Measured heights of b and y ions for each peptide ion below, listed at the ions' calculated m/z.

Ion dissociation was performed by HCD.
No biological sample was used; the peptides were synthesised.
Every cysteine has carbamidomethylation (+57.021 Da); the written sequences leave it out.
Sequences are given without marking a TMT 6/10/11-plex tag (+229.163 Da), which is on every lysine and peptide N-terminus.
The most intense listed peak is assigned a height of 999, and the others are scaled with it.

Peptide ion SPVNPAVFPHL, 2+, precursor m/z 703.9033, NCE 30
{1090.604, 30} "y10"
{1041.593, 559} "b8"
{894.525, 500} "b7"
{795.456, 240} "b6"
{780.440, 40} "y7"
{724.419, 20} "b5"
{638.356, 180} "b10(2+)"
{627.366, 290} "b4"
{612.350, 30} "y5"
{513.282, 180} "y4"
{366.214, 999} "y3"
{317.202, 130} "b1"
{269.161, 390} "y2"

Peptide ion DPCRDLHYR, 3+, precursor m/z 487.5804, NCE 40
{703.352, 80} "y5"
{643.811, 20} "b8(2+)"
{602.281, 30} "b3"
{588.325, 140} "y4"
{562.279, 130} "b7(2+)"
{558.772, 899} "y8(2+)"
{510.246, 20} "y7(2+)"
{493.750, 50} "b6(2+)"
{475.241, 100} "y3"
{442.250, 30} "b2"
{437.208, 160} "b5(2+)"
{430.230, 30} "y6(2+)"
{379.694, 30} "b4(2+)"
{352.180, 10} "y5(2+)"
{345.197, 999} "b1"
{338.182, 110} "y2"
{294.666, 30} "y4(2+)"
{238.124, 50} "y3(2+)"
{175.119, 370} "y1"

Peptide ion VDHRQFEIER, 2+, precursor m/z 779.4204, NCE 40
{1141.595, 40} "b7"
{1114.575, 70} "y8"
{821.415, 190} "y6"
{737.426, 40} "b4"
{693.357, 100} "y5"
{692.365, 70} "b9(2+)"
{627.843, 20} "b8(2+)"
{581.324, 80} "b3"
{571.301, 140} "b7(2+)"
{557.791, 839} "y8(2+)"
{546.288, 40} "y4"
{506.780, 40} "b6(2+)"
{489.262, 60} "y7(2+)"
{444.266, 769} "b2"
{417.246, 250} "y3"
{329.239, 150} "b1"
{304.162, 70} "y2"
{175.119, 999} "y1"

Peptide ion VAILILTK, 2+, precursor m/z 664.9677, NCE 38
{1000.697, 340} "y7"
{953.660, 70} "b7"
{929.660, 210} "y6"
{852.612, 230} "b6"
{816.576, 509} "y5"
{739.528, 509} "b5"
{703.492, 549} "y4"
{626.444, 879} "b4"
{590.407, 719} "y3"
{513.360, 879} "b3"
{477.323, 629} "y2"
{400.276, 999} "b2"
{376.276, 460} "y1"
{329.239, 859} "b1"